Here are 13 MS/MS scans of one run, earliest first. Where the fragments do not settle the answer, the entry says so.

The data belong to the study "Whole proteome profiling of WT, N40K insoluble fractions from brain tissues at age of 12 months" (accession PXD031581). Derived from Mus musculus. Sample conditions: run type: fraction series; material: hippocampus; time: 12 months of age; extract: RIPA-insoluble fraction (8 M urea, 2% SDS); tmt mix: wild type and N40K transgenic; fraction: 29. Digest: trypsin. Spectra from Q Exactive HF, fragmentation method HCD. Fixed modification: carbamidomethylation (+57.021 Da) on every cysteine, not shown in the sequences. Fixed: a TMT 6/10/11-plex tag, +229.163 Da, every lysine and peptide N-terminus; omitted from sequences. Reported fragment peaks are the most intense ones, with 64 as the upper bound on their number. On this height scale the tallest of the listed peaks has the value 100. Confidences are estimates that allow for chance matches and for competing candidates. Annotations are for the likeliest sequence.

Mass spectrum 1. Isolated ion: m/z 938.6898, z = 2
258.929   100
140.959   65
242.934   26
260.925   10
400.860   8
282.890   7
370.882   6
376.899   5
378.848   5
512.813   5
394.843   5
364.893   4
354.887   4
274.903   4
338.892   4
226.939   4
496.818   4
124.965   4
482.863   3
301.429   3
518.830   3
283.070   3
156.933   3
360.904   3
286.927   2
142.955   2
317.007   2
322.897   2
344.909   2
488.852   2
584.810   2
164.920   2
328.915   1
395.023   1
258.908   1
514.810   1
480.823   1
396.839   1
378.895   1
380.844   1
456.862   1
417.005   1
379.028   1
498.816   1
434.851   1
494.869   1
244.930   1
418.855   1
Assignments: none
Putative peptide: no peptide assigned

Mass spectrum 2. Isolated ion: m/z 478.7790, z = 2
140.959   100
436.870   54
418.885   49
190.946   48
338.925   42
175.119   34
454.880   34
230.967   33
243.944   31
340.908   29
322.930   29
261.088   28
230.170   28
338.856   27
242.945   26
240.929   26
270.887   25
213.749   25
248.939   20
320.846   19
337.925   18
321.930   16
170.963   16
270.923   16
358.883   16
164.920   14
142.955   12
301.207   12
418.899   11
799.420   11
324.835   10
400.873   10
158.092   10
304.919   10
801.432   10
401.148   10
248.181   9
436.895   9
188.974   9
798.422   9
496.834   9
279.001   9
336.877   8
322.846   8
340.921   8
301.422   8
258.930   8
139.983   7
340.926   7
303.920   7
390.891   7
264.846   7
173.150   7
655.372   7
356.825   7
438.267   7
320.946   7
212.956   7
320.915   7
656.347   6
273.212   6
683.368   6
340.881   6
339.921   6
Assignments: 175.119 (y1) | 230.170 (tag ion) | 301.207 (b1) | 158.092 (y1-NH3) | 655.372 (a5) | 438.267 (b2) | 656.347 (y6) | 273.212 (a1) | 683.368 (b5)
Putative peptide: AHTGSVR, probability 0.45

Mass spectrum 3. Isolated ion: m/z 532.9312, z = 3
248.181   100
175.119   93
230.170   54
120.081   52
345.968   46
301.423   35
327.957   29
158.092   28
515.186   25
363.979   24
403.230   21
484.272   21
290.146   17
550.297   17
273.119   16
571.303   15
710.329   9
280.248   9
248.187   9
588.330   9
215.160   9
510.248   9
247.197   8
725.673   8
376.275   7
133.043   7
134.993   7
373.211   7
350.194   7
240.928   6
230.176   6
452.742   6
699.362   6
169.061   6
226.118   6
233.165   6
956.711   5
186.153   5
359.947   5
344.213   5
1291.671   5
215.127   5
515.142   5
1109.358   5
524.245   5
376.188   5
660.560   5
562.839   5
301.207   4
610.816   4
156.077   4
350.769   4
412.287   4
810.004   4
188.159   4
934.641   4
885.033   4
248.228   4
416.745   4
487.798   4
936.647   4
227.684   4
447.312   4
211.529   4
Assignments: 175.119 (y1) | 230.170 (tag ion) | 120.081 (immonium F) | 158.092 (y1-NH3) | 403.230 (y3) | 484.272 (b2-NH3) | 290.146 (y2) | 550.297 (y4) | 273.119 (y2-NH3) | 571.303 (b3-NH3) | 710.329 (y5) | 588.330 (b3) | 133.043 (immonium C(cam)) | 699.362 (b4-NH3) | 524.245 (b7^2) | 376.188 (FID internal)
Putative peptide: RDSQGNCFIDR, probability 0.95
Mods: only the fixed ones
Matched intensity: 43%
Backbone bonds with an ion: 6 of 10
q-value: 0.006
From protein: BTB/POZ domain-containing protein KCTD21 (Kctd21, Q3URF8)
Taxon: Mus musculus

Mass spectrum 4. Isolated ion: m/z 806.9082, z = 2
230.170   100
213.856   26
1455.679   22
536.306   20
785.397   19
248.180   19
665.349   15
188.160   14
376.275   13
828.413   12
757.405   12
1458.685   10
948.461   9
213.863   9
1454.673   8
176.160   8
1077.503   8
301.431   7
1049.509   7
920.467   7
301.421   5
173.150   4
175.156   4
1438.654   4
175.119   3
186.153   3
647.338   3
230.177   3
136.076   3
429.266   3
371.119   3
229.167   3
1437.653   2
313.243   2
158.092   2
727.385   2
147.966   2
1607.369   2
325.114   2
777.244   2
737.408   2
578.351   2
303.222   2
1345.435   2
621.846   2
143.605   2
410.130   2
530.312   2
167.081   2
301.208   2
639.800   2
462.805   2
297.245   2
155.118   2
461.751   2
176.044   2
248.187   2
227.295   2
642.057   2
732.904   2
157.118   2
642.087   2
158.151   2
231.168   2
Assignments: none
Putative peptide: unassigned

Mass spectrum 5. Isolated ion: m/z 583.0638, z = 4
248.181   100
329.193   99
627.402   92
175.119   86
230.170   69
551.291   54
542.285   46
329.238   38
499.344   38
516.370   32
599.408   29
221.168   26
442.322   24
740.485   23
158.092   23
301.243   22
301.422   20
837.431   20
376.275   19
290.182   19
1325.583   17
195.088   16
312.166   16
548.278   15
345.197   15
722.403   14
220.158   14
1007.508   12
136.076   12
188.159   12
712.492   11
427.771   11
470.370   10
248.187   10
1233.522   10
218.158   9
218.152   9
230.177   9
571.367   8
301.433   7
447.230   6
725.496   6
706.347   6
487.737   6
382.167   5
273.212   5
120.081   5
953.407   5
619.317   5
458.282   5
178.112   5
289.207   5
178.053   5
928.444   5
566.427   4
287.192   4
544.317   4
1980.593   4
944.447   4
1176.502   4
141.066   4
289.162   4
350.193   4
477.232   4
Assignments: none
Putative peptide: unknown

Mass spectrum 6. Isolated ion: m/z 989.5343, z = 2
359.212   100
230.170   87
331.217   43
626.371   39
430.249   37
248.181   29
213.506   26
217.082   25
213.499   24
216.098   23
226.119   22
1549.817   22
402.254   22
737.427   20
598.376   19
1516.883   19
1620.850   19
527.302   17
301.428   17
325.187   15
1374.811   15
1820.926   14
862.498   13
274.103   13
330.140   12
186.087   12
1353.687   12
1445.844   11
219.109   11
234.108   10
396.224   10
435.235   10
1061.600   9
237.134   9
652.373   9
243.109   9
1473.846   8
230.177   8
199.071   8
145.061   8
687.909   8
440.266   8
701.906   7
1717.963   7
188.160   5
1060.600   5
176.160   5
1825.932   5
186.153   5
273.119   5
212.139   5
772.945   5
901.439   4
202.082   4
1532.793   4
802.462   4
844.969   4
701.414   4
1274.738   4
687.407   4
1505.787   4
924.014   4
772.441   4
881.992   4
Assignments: 359.212 (b1) | 230.170 (tag ion) | 331.217 (a1) | 626.371 (b4) | 430.249 (b2) | 217.082 (y2-NH3) | 216.098 (y2-H2O) | 402.254 (a2) | 598.376 (a4) | 527.302 (b3) | 325.187 (PQV internal) | 862.498 (b6-NH3) | 274.103 (y3-NH3) | 330.140 (y4-H2O) | 234.108 (y2) | 396.224 (PQVA internal) | 243.109 (GGQ internal) | 1060.600 (b8-NH3) | 273.119 (y3-H2O) | 772.945 (b13^2 M+1) | 901.439 (y10) | 202.082 (SGG internal) | 772.441 (b13^2)
Putative peptide: EAPVPRPTPQVAASGGQS, probability 0.90
Mods: only the fixed ones
Matched intensity: 55%
Backbone bonds with an ion: 7 of 17
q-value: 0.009
From protein: Serine/threonine-protein phosphatase 2A 56 kDa regulatory subunit beta isoform (Ppp2r5b, Q6PD28)
Taxon: Mus musculus

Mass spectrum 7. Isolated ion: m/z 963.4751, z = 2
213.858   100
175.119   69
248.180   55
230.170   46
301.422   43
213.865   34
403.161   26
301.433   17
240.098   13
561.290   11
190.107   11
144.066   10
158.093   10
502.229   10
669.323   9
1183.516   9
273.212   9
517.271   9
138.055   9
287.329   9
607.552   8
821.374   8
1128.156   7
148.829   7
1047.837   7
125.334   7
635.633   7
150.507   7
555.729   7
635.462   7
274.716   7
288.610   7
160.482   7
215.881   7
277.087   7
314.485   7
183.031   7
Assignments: none
Putative peptide: unidentified

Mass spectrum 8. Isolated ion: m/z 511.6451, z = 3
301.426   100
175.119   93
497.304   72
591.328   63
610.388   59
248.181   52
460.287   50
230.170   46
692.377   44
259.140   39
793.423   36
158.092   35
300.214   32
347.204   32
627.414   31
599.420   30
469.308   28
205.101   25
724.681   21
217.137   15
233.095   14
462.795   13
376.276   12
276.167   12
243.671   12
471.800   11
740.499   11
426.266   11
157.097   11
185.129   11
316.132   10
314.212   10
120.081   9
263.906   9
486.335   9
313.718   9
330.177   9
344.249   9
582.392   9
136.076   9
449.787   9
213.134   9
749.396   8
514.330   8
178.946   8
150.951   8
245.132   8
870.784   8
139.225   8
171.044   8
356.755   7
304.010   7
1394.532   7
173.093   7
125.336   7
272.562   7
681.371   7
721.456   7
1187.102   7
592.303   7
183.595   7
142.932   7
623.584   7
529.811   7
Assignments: none
Putative peptide: unidentified

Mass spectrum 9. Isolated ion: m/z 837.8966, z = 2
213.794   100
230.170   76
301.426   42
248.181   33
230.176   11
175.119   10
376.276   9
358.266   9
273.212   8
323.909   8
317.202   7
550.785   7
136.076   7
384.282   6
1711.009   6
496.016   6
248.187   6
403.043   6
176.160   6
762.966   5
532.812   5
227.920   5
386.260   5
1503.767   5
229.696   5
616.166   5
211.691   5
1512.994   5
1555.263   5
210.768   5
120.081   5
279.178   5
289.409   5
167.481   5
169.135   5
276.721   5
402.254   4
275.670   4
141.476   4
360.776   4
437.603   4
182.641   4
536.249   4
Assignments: none
Putative peptide: no peptide assigned

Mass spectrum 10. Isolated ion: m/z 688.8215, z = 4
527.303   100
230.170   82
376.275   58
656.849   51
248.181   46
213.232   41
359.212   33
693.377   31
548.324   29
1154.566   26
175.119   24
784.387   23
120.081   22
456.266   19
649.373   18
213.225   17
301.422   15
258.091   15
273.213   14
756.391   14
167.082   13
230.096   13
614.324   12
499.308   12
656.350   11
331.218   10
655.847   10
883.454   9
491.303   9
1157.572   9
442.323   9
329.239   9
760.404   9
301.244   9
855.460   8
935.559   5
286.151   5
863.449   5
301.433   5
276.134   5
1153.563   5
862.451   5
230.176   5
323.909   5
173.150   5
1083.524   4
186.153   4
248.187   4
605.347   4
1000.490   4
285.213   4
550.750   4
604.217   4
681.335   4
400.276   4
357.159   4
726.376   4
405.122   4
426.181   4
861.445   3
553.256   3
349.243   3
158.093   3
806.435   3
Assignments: none
Putative peptide: unknown

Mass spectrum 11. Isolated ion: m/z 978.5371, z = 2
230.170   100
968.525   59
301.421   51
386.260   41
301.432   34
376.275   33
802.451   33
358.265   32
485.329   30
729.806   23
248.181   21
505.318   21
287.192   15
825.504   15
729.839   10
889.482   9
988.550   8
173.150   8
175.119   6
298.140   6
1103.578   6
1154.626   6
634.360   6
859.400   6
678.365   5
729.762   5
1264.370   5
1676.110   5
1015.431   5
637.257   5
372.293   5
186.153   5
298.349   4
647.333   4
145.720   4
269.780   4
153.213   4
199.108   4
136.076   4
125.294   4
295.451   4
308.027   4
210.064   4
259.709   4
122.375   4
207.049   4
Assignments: none
Putative peptide: unidentified

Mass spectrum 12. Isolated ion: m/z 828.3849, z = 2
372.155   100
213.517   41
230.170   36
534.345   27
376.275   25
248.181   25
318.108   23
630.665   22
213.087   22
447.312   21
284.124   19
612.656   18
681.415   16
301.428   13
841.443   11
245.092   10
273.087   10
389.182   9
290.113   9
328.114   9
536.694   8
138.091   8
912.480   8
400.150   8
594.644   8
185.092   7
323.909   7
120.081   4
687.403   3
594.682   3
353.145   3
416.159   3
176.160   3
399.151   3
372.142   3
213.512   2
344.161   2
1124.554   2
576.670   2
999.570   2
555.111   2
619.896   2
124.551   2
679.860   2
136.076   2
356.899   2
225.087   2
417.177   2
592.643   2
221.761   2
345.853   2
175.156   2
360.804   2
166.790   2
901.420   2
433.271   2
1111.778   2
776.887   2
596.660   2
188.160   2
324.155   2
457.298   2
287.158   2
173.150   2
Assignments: none
Putative peptide: none found

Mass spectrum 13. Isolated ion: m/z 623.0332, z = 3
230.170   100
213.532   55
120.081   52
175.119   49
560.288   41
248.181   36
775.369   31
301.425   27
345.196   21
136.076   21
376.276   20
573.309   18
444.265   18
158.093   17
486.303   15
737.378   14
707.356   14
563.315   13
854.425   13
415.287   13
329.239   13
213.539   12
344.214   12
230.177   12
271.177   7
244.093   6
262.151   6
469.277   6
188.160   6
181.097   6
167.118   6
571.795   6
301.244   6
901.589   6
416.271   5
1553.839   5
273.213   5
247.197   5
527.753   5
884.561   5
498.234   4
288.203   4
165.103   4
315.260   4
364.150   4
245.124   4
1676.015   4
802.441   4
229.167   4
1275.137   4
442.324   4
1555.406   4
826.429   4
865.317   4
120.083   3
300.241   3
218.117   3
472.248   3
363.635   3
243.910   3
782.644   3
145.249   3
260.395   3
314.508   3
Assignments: 230.170 (tag ion) | 120.081 (immonium F) | 175.119 (y1) | 560.288 (b3) | 158.093 (y1-NH3) | 486.303 (y4) | 707.356 (b4) | 854.425 (b5) | 344.214 (b1) | 271.177 (y2-NH3) | 469.277 (y4-NH3) | 288.203 (y2) | 364.150 (TDF internal) | 826.429 (a5)
Putative peptide: NTDFFIGKPTLR, probability 0.95
Mods: only the fixed ones
Matched intensity: 41%
Backbone bonds with an ion: 7 of 11
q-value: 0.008
From protein: Alpha-1,6-mannosylglycoprotein 6-beta-N-acetylglucosaminyltransferase A (Mgat5, Q8R4G6)
Taxon: Mus musculus